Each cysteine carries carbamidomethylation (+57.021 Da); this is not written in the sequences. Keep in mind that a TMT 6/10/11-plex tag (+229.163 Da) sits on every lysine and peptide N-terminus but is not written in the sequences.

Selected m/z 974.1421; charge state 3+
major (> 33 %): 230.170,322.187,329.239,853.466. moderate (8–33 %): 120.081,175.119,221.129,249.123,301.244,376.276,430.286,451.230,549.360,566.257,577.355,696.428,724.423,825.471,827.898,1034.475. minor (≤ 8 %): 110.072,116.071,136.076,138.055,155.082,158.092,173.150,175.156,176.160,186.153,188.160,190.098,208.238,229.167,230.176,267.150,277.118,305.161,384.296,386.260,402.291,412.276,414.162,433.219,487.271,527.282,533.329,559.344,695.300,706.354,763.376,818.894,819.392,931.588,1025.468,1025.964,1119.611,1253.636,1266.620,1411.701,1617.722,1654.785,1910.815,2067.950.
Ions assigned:
230.170	intact tag
853.466	b5
329.239	b1
322.187	y2
577.355	b3
451.230	y3
430.286	b2
301.244	a1
724.423	b4
120.081	imm F
175.119	y1
249.123	internal-TF
696.428	a4
549.360	a3
825.471	a5
221.129	internal-TF-CO
1034.475	y17++
566.257	y4
827.898	y12++
414.162	internal-PGSGD
158.092	y1-NH3
559.344	b3-H2O
155.082	internal-PG
412.276	b2-H2O
305.161	y2-NH3
1025.964	y17-NH3++
277.118	internal-FE
695.300	y5
402.291	a2
1253.636	y8
1411.701	y10
2067.950	y17
819.392	y12-H2O++ isotope
1266.620	b10
818.894	y12-H2O++
706.354	y10++
433.219	y3-H2O
763.376	y11++
1654.785	y12
1025.468	y17-H2O++
Putative peptide: VTFFEPGSGDENGTSNKEDEFR (99%)
PTMs: only the fixed ones
Monoisotopic mass: 2919.3928 Da
Intensity explained: 83%
Source protein: Double-stranded RNA-binding protein Staufen homolog 1 (STAU1, O95793)
Taxon: Homo sapiens
Observed mass: 2919.404 Da

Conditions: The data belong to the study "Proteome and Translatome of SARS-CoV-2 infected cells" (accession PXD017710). Sample from Homo sapiens. Conditions of this sample: run type: fraction series; material: cells; fraction: 3. The peptides result from digestion with trypsin. Instrument used: Q Exactive HF. Fragmentation used: HCD.